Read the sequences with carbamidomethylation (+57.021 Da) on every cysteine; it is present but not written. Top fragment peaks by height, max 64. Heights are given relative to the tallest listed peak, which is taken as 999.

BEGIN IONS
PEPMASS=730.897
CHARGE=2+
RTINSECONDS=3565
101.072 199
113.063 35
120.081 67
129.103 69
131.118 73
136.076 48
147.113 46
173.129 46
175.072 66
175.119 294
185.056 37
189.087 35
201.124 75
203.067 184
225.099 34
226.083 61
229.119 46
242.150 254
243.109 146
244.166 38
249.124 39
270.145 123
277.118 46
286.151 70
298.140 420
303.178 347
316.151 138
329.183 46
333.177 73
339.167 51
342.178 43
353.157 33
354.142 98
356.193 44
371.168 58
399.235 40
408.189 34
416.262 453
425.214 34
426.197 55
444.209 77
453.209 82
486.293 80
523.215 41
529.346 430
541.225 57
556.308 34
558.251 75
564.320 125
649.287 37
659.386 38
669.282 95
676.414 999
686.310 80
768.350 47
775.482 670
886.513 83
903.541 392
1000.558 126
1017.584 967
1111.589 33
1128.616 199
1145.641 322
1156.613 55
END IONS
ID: DSLQNQVFLLQR (prob. 99%)
PTMs: none; Intensity explained: 84%; Cleavages seen: 10 of 11; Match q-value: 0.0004; Measured neutral mass: 1459.779 Da; Residues whose order the peaks leave open: D1-S2
Annotation:
- y1, 175.12
- y2, 303.18
- y3, 416.26
- y4, 529.35
- y5, 676.41
- y6, 775.48
- y7, 903.54
- y8, 1017.58
- y9, 1145.64
- b2, 203.07
- b3, 316.15
- b4, 444.21
- b5, 558.25
- b6, 686.31
- y2-NH3, 286.15
- y3-NH3, 399.24
- y5-NH3, 659.39
- y7-NH3, 886.51
- y8-NH3, 1000.56
- y9-NH3, 1128.62
- b2-H2O, 185.06
- b3-H2O, 298.14
- b4-H2O, 426.20
- b5-NH3, 541.23
- b6-NH3, 669.28
- b7-NH3, 768.35
- a2, 175.07
- internal-SL-CO, 173.13
- internal-SL, 201.12
- internal-LQ, 242.15
- internal-QN, 243.11
- internal-SLQ, 329.18
- internal-NQV, 342.18
- internal-LQN, 356.19
- internal-QNQ, 371.17
- Q immonium, 101.07
- F immonium, 120.08

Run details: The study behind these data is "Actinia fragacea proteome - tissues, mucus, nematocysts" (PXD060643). Derived from Actinia fragacea. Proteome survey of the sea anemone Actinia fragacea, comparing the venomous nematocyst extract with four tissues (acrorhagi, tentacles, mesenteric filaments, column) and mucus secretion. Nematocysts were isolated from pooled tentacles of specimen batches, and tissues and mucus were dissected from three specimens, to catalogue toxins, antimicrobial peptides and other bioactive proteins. Sample conditions: extract: SDT buffer protein extract, trypsin digest. Digestion enzyme: trypsin. The fragmentation method was HCD, and the measurements were made on Q Exactive HF.